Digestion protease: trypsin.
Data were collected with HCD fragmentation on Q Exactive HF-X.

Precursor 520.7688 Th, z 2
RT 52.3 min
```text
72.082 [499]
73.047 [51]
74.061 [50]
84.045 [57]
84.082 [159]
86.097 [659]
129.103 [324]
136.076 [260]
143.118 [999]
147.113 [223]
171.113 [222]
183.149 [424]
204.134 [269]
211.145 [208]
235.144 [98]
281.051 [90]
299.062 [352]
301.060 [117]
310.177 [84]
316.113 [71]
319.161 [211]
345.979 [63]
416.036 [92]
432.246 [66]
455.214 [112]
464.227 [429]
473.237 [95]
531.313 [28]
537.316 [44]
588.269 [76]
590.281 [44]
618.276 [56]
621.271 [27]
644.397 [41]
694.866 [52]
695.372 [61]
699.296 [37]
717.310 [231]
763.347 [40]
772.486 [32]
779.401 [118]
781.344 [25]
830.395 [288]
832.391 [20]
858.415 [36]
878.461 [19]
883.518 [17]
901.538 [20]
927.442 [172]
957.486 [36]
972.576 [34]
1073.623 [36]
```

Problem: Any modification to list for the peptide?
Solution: Nope.

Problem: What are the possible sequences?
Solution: LPLEDYYK (near certain)

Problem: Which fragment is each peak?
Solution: {"84.045": "immonium E-H2O", "84.082": "immonium K-NH3", "86.097": "immonium L/I", "129.103": "y1-H2O", "136.076": "immonium Y", "147.113": "y1", "183.149": "a2", "211.145": "b2", "310.177": "y2", "455.214": "PLED internal", "464.227": "y7²⁺", "473.237": "y3", "588.269": "y4", "618.276": "PLEDY internal", "699.296": "y5-H2O", "717.310": "y5", "781.344": "PLEDYY internal", "830.395": "y6", "927.442": "y7"}

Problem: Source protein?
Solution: High molecular weight rhoptry protein 2 (RhopH2, C0H571), residues 927 to 934.

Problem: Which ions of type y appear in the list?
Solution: y1, y2, y3, y4, y5, y6 and y7.